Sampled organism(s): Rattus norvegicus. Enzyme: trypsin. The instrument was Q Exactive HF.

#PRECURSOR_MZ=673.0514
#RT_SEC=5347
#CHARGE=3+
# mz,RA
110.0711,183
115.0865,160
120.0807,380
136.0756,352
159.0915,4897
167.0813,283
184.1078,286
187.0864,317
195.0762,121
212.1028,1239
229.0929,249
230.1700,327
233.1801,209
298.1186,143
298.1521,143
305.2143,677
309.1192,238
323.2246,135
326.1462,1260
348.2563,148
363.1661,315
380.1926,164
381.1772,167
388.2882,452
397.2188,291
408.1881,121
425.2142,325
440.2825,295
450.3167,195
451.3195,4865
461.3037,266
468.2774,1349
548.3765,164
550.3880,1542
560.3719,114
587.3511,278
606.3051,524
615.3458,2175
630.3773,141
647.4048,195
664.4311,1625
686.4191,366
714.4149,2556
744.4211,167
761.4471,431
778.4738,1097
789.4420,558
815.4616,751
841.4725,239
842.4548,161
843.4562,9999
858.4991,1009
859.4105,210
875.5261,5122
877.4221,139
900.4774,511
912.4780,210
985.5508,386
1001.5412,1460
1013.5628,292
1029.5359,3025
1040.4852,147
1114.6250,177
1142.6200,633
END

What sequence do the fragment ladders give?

The precursor ion (m/z 673.0514, charge 3+) has a neutral mass of 2016.132 Da.

y series | from C-terminus | start H2O + H+ (19.018):
y1 451.3195: +432.3017 = K(+304.21)
y2 550.3880: +99.0685 = V
y3 664.4311: +114.0431 = N
y4 778.4738: +114.0427 = N
y5 875.5261: +97.0523 = P
Final y -> MH+: 1141.61 = an unresolved gap

b ladder, read from the N-terminal end, beginning with a proton (1.007):
b1 468.2774: +467.2701 = Y with the terminal +304.21
b2 615.3458: +147.0684 = F
b3 714.4149: +99.0691 = V
b4 843.4562: +129.0413 = E
b5 1029.5359: +186.0797 = W
b6 1142.6200: +113.0841 = L/I

The sequence assigned to this spectrum is [TMTpro]-YFVEWIPNNVK[TMTpro], and its computed mass is 2016.133 Da. These steps cannot tell L from I.

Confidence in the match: 99%
Marked peaks: 451.3195 (y1), 550.3880 (y2), 664.4311 (y3), 778.4738 (y4), 875.5261 (y5), 468.2774 (b1), 615.3458 (b2), 714.4149 (b3), 843.4562 (b4), 1029.5359 (b5), 1142.6200 (b6), 647.4048 (y3-NH3), 761.4471 (y4-NH3), 858.4991 (y5-NH3), 440.2825 (a1), 587.3511 (a2), 686.4191 (a3), 815.4616 (a4), 1001.5412 (a5), 1114.6250 (a6), 184.1078 (PN-CO internal), 212.1028 (PN internal), 229.0929 (NN internal), 326.1462 (PNN internal), 425.2142 (PNNV internal), 120.0807 (Imm-F), 136.0756 (Imm-Y), 159.0915 (Imm-W), 305.2143 (tag ion)